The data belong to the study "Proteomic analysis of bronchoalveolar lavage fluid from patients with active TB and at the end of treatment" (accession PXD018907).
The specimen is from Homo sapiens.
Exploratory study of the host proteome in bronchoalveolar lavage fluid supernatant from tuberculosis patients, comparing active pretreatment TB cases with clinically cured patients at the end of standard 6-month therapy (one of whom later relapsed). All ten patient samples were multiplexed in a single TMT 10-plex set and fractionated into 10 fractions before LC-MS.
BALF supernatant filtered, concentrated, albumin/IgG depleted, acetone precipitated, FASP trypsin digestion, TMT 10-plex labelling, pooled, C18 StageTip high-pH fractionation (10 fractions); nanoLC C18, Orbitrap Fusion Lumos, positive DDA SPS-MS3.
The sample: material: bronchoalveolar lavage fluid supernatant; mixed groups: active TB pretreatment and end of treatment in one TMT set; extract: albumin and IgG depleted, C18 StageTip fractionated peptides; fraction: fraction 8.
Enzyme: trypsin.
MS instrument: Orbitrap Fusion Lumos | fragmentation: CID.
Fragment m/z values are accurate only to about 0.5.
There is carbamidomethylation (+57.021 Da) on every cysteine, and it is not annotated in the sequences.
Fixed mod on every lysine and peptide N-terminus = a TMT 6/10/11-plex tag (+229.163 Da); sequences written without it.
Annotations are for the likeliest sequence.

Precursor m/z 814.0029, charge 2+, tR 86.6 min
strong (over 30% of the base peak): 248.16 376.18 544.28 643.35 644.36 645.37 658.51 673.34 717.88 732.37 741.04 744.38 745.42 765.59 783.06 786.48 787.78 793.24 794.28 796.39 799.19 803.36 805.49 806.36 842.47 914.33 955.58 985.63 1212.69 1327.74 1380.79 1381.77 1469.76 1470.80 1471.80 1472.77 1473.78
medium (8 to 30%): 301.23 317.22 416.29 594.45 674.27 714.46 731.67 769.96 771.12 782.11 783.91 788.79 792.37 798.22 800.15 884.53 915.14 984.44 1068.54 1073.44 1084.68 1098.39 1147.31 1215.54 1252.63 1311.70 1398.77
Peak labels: 376.18 (y1), 643.35 (y4), 744.38 (y5), 301.23 (b1), 984.44 (b7), 644.36 (y4 isotope)
Proposed peptide: APVSWITPGLK (90%)
Molecular formula: C72[13C]8H129N15[15N]2O18; Theoretical neutral mass: 1625.9911 Da; Precursor error: +0.1 ppm; Intensity explained: 9%; Bonds covered: 4 of 10; Protein match: Alpha-1B-glycoprotein (A1BG, P04217); Species: Homo sapiens; Residues whose order the peaks leave open: P2-I6, P8-L10